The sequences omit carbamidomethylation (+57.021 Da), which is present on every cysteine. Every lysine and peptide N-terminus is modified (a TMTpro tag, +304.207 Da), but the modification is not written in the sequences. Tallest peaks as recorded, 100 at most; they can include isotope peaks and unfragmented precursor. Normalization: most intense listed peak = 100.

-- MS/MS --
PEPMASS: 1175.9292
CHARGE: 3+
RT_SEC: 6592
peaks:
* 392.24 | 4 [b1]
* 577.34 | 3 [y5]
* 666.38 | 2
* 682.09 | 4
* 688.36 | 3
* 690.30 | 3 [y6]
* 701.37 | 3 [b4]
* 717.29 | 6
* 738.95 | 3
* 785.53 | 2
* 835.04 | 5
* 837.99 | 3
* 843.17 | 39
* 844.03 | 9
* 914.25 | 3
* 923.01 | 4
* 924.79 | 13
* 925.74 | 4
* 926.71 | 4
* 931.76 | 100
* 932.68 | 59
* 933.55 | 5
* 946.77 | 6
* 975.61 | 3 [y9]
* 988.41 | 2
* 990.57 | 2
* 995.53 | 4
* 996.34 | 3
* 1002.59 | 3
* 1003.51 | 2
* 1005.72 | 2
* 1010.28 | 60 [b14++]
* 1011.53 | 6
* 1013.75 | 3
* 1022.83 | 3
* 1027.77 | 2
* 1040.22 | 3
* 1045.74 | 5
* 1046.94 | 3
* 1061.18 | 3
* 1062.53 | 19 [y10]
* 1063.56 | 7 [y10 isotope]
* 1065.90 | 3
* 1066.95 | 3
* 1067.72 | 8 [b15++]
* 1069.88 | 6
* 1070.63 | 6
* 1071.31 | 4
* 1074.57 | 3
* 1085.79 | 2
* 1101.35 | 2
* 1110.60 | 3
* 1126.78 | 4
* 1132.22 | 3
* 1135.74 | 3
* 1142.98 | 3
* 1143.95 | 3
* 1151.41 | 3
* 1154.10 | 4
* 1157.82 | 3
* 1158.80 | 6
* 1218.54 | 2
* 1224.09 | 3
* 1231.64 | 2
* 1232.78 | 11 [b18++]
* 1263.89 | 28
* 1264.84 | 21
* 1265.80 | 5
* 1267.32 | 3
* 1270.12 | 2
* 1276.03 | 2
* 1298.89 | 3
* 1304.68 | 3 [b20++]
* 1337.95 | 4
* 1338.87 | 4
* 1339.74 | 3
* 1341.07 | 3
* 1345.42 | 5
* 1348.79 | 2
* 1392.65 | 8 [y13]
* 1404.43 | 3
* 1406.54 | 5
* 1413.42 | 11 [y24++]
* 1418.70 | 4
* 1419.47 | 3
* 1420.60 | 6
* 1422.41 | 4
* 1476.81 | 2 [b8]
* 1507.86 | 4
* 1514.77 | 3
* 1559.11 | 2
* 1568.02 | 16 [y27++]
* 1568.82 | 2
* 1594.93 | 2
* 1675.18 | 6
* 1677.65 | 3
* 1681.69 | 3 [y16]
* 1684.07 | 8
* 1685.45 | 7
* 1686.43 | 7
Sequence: SPPDLKETPGTLSSDTNDSGVELGEESR - 0.99
Chemical formula: C135[13C]14H243N35[15N]4O58 | Calculated mass: 3524.7615 Da | Matched intensity: 23% | Backbone bonds with an ion: 11 of 27 | Protein: Transforming acidic coiled-coil-containing protein 1 (TACC1, O75410) | Protein's organism: Homo sapiens | Stretches of unproven order: P2-D4, L5-T8, P9-L12, T16-D18, V21-E22, G24-R28

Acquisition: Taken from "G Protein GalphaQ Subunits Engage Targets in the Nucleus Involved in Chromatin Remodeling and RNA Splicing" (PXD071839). This sample is of Homo sapiens origin. Sample details: strain: HEK293A; material: cells; extract: streptavidin pulldown of biotinylated proteins; multiplexed conditions: Galphaq(Q209L)-TurboID, Galphaq(wild type)-TurboID, TurboID-CaaX control. The enzyme used for digestion was trypsin. The instrument in this experiment was Orbitrap Fusion; ions were fragmented by CID. Expect fragment mass errors of up to 0.5 m/z.